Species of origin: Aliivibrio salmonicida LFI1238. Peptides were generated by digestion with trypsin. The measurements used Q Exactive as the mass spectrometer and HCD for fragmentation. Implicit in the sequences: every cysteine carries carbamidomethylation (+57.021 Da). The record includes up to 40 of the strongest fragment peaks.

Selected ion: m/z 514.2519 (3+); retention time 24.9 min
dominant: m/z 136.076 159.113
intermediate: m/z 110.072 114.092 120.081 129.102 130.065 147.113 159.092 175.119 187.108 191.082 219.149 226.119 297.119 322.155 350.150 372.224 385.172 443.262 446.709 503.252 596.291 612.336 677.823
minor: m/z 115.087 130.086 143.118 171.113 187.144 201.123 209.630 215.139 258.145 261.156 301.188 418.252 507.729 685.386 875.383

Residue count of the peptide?
It contains 12 residues.

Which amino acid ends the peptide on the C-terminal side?
It is arginine (R).

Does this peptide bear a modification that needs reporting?
No, there is none to report.

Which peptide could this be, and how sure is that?
SVYWLTEEDSRR, high, 99%

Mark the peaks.
175.119 y1; 418.252 y3; 209.630 y3++; 446.709 y7++; 503.252 y8++; 596.291 y9++; 677.823 y10++; 187.108 b2; 875.383 y7-NH3; 159.113 a2; 187.144 internal LT-CO; 215.139 internal LT; 322.155 internal YW-CO; 350.150 internal YW; 136.076 Y immonium; 159.092 W immonium